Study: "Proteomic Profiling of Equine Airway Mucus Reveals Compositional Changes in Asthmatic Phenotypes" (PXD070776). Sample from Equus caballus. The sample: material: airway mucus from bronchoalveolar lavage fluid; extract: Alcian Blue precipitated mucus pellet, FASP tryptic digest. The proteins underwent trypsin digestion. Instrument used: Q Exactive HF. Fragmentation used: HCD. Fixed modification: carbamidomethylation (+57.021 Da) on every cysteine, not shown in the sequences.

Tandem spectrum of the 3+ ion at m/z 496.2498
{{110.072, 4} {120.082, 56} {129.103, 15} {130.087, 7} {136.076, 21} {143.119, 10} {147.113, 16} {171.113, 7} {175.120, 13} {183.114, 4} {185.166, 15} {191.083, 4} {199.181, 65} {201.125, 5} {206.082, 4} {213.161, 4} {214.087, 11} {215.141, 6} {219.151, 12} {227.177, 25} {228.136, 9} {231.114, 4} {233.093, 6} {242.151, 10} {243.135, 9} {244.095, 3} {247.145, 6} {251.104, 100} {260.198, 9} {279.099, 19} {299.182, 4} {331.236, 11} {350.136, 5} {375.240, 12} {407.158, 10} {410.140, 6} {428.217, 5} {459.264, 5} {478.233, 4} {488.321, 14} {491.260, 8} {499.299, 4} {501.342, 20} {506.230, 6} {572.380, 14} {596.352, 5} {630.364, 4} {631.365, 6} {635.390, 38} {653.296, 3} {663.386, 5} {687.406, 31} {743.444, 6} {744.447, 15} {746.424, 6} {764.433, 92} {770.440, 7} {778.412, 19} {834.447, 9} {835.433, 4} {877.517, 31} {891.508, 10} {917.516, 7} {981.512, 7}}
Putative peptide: DYAGVFM[Oxidation]DAGLALK
Estimated confidence: 99%
Close rivals: none
PTMs: oxidation on M7 | Calculated mass: 1485.7174 Da | Bonds covered: 11 of 13 | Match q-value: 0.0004 | Source protein: Complement C3 (C3, A0A9L0RG95) | Observed mass: 1485.728 Da
Ions assigned: [(147.11, "y1 +K"), (260.20, "y2 +L"), (331.24, "y3 +A"), (501.34, "y5 +GL"), (572.38, "y6 +A"), (687.41, "y7 +D"), (834.45, "y8 +M[Oxidation]"), (981.51, "y9 +F"), (491.26, "y9^2"), (279.10, "b2 +DY"), (350.14, "b3 +A"), (407.16, "b4 +G"), (506.23, "b5 +V"), (653.30, "b6 +F"), (129.10, "y1-H2O"), (130.09, "y1-NH3"), (770.44, "y8-CH4SO"), (917.52, "y9-CH4SO"), (459.26, "y9-CH4SO^2"), (251.10, "a2"), (478.23, "a5"), (228.14, "int(AGV)"), (242.15, "int(AGL)"), (244.10, "int(DAG)"), (410.14, "int(FM[Oxidation]D)"), (120.08, "imm. F"), (136.08, "imm. Y")]
Probably co-isolated: ILEFLSLR [z=2] - y1 175.12, b2 227.18, y3 375.24, y4 488.32, y5 635.39, y6 764.43, y7 877.52